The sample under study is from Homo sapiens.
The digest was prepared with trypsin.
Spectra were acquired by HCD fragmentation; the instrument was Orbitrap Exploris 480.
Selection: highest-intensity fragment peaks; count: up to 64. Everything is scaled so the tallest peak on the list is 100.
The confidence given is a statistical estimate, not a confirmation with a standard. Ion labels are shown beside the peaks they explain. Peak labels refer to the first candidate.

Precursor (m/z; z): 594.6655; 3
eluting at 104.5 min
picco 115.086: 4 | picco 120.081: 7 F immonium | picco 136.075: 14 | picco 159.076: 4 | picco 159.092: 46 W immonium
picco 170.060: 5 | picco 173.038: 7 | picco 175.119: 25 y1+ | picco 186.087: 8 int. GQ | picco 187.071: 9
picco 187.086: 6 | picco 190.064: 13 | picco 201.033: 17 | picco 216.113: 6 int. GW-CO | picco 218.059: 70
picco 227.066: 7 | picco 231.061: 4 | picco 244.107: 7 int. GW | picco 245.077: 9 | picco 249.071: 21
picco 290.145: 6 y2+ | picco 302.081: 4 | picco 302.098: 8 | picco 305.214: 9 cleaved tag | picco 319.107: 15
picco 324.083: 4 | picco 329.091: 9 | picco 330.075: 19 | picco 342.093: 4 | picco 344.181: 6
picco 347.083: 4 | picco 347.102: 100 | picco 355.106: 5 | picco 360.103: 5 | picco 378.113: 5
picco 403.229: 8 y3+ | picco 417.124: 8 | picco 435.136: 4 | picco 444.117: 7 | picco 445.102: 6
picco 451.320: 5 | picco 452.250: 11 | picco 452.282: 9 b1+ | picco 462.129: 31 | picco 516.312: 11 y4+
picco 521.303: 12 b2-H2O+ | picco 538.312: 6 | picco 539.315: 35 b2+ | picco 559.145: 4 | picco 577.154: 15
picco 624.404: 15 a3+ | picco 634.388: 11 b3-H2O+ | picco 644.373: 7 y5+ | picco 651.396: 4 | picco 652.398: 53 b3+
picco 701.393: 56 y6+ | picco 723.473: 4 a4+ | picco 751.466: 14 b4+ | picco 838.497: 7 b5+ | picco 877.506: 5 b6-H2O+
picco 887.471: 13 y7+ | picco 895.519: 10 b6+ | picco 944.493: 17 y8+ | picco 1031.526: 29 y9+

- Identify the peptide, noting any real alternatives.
  (tmtpro)-FSLVSGWGQLLDR
Est. probability: 99%

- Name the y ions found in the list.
  y1, y2, y3, y4, y5, y6, y7, y8 and y9.

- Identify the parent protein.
  Coagulation factor VII (F7, P08709), residues 338 to 350.